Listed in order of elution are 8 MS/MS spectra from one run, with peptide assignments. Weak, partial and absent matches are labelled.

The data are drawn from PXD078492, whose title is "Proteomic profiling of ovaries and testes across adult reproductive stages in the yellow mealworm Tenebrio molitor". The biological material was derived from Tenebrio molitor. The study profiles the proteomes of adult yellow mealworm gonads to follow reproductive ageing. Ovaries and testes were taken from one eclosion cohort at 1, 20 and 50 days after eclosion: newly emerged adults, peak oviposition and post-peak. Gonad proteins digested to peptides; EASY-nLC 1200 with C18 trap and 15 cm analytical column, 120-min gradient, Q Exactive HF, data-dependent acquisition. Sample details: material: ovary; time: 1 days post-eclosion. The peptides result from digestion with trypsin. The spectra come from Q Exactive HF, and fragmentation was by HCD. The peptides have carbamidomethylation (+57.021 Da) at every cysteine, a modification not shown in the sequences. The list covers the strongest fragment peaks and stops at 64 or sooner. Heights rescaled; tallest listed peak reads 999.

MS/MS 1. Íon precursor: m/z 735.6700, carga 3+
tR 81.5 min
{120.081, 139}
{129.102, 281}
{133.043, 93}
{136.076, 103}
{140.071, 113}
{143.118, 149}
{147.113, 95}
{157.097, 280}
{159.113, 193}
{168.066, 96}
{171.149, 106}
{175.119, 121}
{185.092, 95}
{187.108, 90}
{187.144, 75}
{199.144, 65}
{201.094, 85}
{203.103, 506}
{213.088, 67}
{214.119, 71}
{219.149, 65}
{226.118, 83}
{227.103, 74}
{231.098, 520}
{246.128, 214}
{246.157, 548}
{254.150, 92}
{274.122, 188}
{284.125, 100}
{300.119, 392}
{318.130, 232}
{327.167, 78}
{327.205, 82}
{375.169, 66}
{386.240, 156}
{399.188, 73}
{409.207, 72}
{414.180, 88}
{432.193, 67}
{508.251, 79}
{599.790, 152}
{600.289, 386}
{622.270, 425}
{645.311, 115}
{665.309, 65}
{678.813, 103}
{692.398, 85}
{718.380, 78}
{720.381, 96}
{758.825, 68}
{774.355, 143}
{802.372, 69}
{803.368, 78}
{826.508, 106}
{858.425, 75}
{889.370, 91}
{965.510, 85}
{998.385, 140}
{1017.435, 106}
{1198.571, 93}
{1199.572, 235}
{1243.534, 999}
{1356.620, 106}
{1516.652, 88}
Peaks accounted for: y1 +R (175.119) | y2 +A (246.157) | y4 +FD (508.251) | y5 +H (645.311) | y6 +E (774.355) | y8 +QD (1017.435) | y10 +PE (1243.534) | y10 2+ (622.270) | y11 +L (1356.620) | y11 2+ (678.813) | y12 +C (1516.652) | y12 2+ (758.825) | b2 +TE (231.098) | b3 +S (318.130) | b2-H2O (213.088) | b3-H2O (300.119) | b4-H2O (399.188) | a2 (203.103) | int(VG-CO) (129.102) | int(VG) (157.097) | int(SV-CO) (159.113) | int(SV) (187.108) | int(PE) (227.103) | int(IC-CO) (246.128) | int(IC) (274.122) | int(TIC) (375.169) | int(EHF) (414.180) | int(GTIC) (432.193) | imm(F) (120.081) | imm(C(cam)) (133.043)
Peptide: TESVGTICLPEQDEHFDAR selected as M+1
Probability: 99%
Monoisotopic mass: 2202.9852 Da; Intensity explained: 64%

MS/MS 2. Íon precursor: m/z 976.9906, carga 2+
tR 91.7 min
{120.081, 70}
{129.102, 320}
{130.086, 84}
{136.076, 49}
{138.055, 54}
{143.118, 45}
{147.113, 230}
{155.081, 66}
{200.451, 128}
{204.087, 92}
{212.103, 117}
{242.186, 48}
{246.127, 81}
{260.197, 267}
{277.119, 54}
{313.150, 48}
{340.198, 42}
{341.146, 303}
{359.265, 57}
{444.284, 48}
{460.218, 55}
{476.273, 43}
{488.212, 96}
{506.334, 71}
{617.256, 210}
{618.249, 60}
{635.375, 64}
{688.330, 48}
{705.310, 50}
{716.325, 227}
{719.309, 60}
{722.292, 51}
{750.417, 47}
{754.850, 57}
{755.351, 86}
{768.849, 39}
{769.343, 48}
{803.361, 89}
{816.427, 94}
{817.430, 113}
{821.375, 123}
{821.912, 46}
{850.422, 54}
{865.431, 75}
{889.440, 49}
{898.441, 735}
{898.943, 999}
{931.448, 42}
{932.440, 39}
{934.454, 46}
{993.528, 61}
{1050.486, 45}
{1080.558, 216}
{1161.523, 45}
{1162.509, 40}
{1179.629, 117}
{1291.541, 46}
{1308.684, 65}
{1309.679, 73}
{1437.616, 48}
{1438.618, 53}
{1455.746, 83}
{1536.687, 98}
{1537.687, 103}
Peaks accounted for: y1 +K (147.113) | y2 +I (260.197) | y3 +V (359.265) | y4 +F (506.334) | y5 +E (635.375) | y7 +DD (865.431) | y8 +K (993.528) | y9 +S (1080.558) | y10 +V (1179.629) | y12 +FE (1455.746) | y16 2+ (898.441) | y1-NH3 (130.086) | y2-H2O (242.186) | y16-H2O 2+ (889.440) | a2 (129.102) | int(PGG) (212.103) | int(PGGE) (341.146) | int(PGGEF) (488.212) | int(PGGEFE) (617.256) | imm(F) (120.081) | y16 2+ 13C (898.943)
Peptide: GVPGGEFEVSKDDEFVIK selected as M+1
Probability: 99%
Monoisotopic mass: 1950.9575 Da; Intensity explained: 60%

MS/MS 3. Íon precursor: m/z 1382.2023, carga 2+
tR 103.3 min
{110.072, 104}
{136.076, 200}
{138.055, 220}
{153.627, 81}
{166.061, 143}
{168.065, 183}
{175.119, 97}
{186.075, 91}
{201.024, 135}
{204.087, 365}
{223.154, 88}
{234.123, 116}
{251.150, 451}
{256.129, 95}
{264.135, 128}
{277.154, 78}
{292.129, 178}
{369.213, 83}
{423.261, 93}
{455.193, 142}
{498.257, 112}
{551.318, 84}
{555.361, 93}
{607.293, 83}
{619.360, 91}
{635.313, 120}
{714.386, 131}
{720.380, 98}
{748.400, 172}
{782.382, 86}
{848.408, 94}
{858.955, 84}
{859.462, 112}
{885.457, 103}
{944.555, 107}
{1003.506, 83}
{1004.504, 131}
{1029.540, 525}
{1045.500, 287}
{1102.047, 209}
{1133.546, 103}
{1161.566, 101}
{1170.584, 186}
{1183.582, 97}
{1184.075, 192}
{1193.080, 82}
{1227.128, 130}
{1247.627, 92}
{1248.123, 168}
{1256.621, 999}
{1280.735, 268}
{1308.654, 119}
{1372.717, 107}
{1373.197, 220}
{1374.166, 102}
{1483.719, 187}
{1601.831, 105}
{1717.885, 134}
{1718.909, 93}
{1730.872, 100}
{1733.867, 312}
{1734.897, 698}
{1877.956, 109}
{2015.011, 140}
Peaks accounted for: y3 +LYK (423.261) | y4 +Q (551.318) | y5 +Y (714.386) | y8 +PAF (1029.540) | y13 (1601.831) | y14 +E (1730.872) | y15 +F (1877.956) | y16 +H (2015.011) | y21 2+ (1256.621) | b2 +LH (251.150) | b6 (619.360) | b7 +E (748.400) | b8 +H (885.457) | b10 +FE (1161.566) | b15 (1733.867) | b20 2+ (1170.584) | b21 2+ +L (1227.128) | b22 2+ +Y (1308.654) | y21-H2O 2+ (1247.627) | y21-NH3 2+ (1248.123) | a2 (223.154) | precursor-H2O 2+ (1372.717) | precursor-NH3 2+ (1373.197) | int(PSA) (256.129) | int(YQ-CO) (264.135) | int(LY) (277.154) | int(YQ) (292.129) | int(PSAL) (369.213) | int(PSALE) (498.257) | int(PAFYQ) (607.293) | int(PSALEH) (635.313) | imm(H) (110.072) | imm(Y) (136.076)
Peptide: LHPSALEHFETSLRDPAFYQLYK selected as M+1
Probability: 99%
Monoisotopic mass: 2761.3864 Da; Intensity explained: 54%

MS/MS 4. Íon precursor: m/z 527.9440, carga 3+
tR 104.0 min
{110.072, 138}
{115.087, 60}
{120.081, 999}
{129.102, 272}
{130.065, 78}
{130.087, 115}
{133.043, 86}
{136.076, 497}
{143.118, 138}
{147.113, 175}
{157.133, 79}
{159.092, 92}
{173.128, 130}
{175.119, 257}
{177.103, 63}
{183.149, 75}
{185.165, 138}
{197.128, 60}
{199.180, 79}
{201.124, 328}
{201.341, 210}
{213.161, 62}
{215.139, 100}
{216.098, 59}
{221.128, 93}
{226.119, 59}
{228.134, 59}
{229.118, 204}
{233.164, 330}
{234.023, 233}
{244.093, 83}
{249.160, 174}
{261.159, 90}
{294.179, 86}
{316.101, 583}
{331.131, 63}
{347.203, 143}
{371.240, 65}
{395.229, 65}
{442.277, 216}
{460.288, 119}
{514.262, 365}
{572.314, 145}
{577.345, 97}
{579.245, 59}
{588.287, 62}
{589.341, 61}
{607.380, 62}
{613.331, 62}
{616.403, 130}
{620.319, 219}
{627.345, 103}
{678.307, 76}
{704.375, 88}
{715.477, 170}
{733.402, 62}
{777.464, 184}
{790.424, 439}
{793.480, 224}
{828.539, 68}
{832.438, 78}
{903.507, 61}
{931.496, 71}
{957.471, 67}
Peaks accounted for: y1 +R (175.119) | y3 +AT (347.203) | y4 +I (460.288) | y5 +C (620.319) | y6 +L (733.402) | y7 +G (790.424) | y8 +I (903.507) | b5 (579.245) | b6 +V (678.307) | y4-H2O (442.277) | a2 (221.128) | imm(F) (120.081) | imm(C(cam)) (133.043)
Peptide: TFDTNVIGLCIATR selected as M+1
Probability: 99%
Monoisotopic mass: 1579.8028 Da; Intensity explained: 29%

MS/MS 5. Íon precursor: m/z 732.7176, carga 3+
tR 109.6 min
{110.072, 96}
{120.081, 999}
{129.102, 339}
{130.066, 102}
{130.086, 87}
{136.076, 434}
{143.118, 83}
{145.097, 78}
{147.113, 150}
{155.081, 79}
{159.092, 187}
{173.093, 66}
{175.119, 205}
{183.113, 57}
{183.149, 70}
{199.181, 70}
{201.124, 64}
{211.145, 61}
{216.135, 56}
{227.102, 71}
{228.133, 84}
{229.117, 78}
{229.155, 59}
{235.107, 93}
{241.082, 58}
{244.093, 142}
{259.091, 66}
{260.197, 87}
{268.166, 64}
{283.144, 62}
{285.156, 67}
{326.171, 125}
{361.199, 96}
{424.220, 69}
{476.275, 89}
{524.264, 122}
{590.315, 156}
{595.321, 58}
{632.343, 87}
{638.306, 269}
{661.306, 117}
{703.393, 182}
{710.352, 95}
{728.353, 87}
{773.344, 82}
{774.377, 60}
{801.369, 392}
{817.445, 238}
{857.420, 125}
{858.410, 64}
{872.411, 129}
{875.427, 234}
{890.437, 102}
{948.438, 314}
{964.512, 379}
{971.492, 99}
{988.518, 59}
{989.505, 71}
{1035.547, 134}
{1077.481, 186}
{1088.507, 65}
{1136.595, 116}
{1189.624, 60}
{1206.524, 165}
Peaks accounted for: y1 +K (147.113) | y2 +I (260.197) | y4 +SE (476.275) | y5 +N (590.315) | y6 +L (703.393) | y7 +N (817.445) | y8 +F (964.512) | y9 +A (1035.547) | y10 +T (1136.595) | b2 +EN (244.093) | b6 (728.353) | b7 +F (875.427) | b8 +L (988.518) | y1-H2O (129.102) | y1-NH3 (130.086) | y11-H2O (1189.624) | b5-H2O (595.321) | b6-H2O (710.352) | b7-H2O (857.420) | b8-NH3 (971.492) | int(AT-CO) (145.097) | int(AT-H2O) (155.081) | int(AT) (173.093) | int(NI) (228.133) | imm(F) (120.081)
Peptide: ENIKQDFLATAFNLNSEIK selected as M+1
Probability: 99%
Monoisotopic mass: 2194.1270 Da; Intensity explained: 48%

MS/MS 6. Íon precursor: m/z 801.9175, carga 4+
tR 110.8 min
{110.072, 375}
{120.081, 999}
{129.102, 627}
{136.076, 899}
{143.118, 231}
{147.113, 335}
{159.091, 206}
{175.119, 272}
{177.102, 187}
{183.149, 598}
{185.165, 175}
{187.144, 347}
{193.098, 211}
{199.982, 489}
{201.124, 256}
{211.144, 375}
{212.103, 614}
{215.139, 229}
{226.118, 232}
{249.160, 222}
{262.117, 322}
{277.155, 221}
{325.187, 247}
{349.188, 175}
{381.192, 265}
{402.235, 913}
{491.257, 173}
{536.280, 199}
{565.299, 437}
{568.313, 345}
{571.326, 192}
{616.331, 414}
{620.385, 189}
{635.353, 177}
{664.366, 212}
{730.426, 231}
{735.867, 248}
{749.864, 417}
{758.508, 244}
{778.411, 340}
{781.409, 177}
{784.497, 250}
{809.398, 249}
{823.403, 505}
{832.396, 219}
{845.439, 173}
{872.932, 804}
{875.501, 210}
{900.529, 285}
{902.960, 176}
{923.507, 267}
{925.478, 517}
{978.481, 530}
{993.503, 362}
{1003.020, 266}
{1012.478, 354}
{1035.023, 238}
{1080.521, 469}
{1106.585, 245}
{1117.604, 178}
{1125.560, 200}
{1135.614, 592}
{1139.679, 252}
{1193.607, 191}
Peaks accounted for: y1 +K (147.113) | y4 +PAS (402.235) | y5 +Y (565.299) | y6 +V (664.366) | y7 +N (778.411) | y8 +F (925.478) | y10 +PL (1135.614) | y10 2+ (568.313) | b4 2+ (212.103) | b5 +I (536.280) | b6 +V (635.353) | b14 2+ (749.864) | b15 2+ +F (823.403) | b16 2+ +V (872.932) | b18 2+ +PN (978.481) | b19 2+ +I (1035.023) | y1-H2O (129.102) | y7-NH3 2+ (381.192) | y10-H2O (1117.604) | a2 (201.124) | int(IP-CO) (183.149) | int(IP) (211.144) | int(FN) (262.117) | int(PNI) (325.187) | int(PLFNV) (571.326) | imm(H) (110.072) | imm(F) (120.081) | imm(Y) (136.076)
Peptide: IDGHIVHMNSISGHFVPNIPLFNVYPASK selected as M+1
Probability: 99%
Monoisotopic mass: 3202.6386 Da; Intensity explained: 58%

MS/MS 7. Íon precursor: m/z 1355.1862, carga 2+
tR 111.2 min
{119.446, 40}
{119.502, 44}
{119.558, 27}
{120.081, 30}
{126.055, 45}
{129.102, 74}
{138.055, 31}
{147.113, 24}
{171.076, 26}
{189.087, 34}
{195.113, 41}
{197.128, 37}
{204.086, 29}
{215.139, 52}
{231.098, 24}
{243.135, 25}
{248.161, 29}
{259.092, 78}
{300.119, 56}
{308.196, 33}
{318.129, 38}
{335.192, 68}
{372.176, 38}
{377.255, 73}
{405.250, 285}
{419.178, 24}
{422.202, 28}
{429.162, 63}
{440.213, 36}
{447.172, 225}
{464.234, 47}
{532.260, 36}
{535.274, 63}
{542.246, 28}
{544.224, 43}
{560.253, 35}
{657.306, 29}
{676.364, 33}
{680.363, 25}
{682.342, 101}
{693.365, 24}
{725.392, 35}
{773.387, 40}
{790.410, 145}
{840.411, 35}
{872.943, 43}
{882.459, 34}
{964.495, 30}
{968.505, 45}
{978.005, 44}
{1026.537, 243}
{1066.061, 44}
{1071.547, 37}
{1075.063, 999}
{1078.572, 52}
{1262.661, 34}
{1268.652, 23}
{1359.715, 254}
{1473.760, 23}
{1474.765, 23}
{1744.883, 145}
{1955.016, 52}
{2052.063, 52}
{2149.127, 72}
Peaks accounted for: y1 +K (147.113) | y2 +T (248.161) | y3 +S (335.192) | y4 +E (464.234) | y5 +A (535.274) | y6 +F (682.342) | y8 +TV (882.459) | y10 +PV (1078.572) | y12 +PS (1262.661) | y13 +P (1359.715) | y13 2+ (680.363) | y14 +N (1473.760) | y17 +PSS (1744.883) | y17 2+ (872.943) | y19 +PL (1955.016) | y19 2+ (978.005) | y20 +P (2052.063) | y20 2+ (1026.537) | y21 +P (2149.127) | y21 2+ (1075.063) | b2 +ST (189.087) | b3 +E (318.129) | b4 +E (447.172) | b5 +I (560.253) | b6 +P (657.306) | b9 +PPL (964.495) | y1-H2O (129.102) | y21-H2O 2+ (1066.061) | b2-H2O (171.076) | b3-H2O (300.119) | b4-H2O (429.162) | b5-H2O (542.246) | a4 (419.178) | a5 (532.260) | int(PP) (195.113) | int(PV) (197.128) | int(EI-CO) (215.139) | int(TE) (231.098) | int(EI) (243.135) | int(EE) (259.092) | int(IPP) (308.196) | int(EEI) (372.176) | int(IPPP) (405.250) | imm(F) (120.081) | y14 13C (1474.765)
Peptide: STEEIPPPLPSSNPPSPVTVFAESTK selected as M+1
Probability: 99%
Monoisotopic mass: 2707.3592 Da; Intensity explained: 82%

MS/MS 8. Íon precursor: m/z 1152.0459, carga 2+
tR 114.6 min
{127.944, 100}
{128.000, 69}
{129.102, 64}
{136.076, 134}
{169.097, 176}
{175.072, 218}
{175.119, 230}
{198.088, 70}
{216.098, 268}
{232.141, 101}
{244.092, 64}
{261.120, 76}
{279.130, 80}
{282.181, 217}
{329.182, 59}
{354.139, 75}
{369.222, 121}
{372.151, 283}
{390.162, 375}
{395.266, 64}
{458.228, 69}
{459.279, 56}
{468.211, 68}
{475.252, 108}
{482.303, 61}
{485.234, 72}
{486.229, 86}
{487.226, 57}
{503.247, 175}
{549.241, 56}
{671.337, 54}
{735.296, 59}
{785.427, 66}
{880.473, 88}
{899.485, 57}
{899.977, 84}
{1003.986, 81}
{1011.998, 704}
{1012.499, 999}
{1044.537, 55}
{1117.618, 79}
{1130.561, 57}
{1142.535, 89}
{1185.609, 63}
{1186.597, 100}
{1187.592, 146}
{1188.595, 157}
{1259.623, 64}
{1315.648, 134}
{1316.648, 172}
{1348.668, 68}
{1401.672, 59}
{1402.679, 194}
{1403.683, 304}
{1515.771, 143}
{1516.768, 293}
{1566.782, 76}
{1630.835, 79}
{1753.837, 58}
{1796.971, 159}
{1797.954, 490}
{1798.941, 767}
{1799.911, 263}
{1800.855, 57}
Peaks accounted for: y1 +R (175.119) | y9 (1185.609) | y10 +Y (1348.668) | y12 +AF (1566.782) | y16 2+ (1011.998) | b4 (549.241) | b6 +GE (735.296) | precursor-NH3 2+ (1142.535) | imm(Y) (136.076) | y16 2+ 13C (1012.499)
Peptide: YDNRGEAFYYMYQQILAR selected as M+2
Probability: 80%